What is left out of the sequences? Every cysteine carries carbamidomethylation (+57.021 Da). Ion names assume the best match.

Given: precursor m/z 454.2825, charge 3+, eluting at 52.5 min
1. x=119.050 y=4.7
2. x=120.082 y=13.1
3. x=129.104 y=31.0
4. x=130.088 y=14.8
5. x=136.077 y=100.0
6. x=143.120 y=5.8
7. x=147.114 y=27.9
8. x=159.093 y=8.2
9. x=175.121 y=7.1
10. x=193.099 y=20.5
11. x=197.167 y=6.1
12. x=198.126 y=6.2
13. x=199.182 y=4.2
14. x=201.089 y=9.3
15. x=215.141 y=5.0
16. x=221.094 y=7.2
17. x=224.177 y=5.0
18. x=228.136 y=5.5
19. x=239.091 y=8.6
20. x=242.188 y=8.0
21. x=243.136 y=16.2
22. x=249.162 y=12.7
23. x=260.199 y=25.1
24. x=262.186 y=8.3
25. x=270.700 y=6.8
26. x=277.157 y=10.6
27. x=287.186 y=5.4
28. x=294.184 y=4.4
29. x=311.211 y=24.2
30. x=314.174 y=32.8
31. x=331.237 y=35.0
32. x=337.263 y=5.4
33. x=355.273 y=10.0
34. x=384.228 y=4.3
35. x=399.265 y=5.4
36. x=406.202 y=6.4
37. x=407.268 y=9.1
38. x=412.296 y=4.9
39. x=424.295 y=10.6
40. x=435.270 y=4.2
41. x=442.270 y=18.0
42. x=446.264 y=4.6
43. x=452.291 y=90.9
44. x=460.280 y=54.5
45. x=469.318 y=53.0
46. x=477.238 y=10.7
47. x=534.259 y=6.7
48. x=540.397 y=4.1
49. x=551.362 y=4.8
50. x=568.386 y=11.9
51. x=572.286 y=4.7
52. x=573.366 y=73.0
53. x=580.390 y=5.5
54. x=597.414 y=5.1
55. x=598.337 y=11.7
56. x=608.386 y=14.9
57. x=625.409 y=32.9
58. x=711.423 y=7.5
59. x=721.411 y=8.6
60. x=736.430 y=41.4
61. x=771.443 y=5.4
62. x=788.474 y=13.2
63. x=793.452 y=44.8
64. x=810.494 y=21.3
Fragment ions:
147.11: y1+
260.20: y2+
331.24: y3+
460.28: y4+
573.37: y5+
287.19: y5++
736.43: y6+
793.45: y7+
242.19: b2+
355.27: b3+
469.32: b4+
568.39: b5+
625.41: b6+
788.47: b7+
129.10: y1-H2O+
130.09: y1-NH3+
442.27: y4-H2O+
224.18: b2-H2O+
337.26: b3-H2O+
452.29: b4-NH3+
551.36: b5-NH3+
608.39: b6-NH3+
771.44: b7-NH3+
597.41: a6+
193.10: int(GY-CO)
201.09: int(EA)
215.14: int(LE-CO)
221.09: int(GY)
228.14: int(LN)
243.14: int(LE)
249.16: int(YL-CO)
277.16: int(YL)
314.17: int(LEA)
384.23: int(LNVG)
406.20: int(YLE)
477.24: int(YLEA)
136.08: immonium Y
Ranked matches: {"KLLNVGYLEALK": 0.99}
Modifications: none
Monoisotopic mass: 1359.8126 Da
Intensity explained: 80%
Source protein: Beta-1,4-galactosyltransferase 4 (B4GALT4, O60513)
Organism: Homo sapiens
Neutral mass: 1359.826 Da

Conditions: The material is from Homo sapiens. Fragmentation = HCD.